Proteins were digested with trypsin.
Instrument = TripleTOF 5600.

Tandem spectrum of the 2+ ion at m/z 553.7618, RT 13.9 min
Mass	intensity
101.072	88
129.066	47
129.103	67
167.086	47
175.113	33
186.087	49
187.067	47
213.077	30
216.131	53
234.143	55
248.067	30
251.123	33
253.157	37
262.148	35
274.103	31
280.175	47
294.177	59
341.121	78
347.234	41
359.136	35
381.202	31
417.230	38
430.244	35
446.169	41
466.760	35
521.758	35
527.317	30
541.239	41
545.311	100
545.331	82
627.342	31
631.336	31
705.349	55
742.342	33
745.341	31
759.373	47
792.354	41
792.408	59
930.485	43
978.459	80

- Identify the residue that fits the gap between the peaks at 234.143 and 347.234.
  Gap: 113.091 | Match: leucine or isoleucine (L/I) | Residue mass: 113.084

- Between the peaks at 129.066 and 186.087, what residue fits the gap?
  The difference is 57.021, which corresponds to glycine (G), residue mass 57.021.

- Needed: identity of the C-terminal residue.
  K = lysine.

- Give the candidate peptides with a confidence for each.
  GAGESC(cam)PTLSK, almost certain

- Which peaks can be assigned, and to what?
  234.143 y_2, 347.234 y_3, 545.331 y_5, 705.349 y_6, 978.459 y_9, 129.066 b_2, 186.087 b_3, 129.103 y_1-H2O, 216.131 y_2-H2O, 527.317 y_5-H2O, 101.072 a_2, 274.103 internal GES, 359.136 internal C(cam)PT, 446.169 internal SC(cam)PT

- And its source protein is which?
  Transmembrane protein 247 (Tmem247, Q497K7), residues 13 to 23.

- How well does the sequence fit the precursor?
  The calculated m/z equals 553.7610; accordingly, the error equals +1.5 ppm.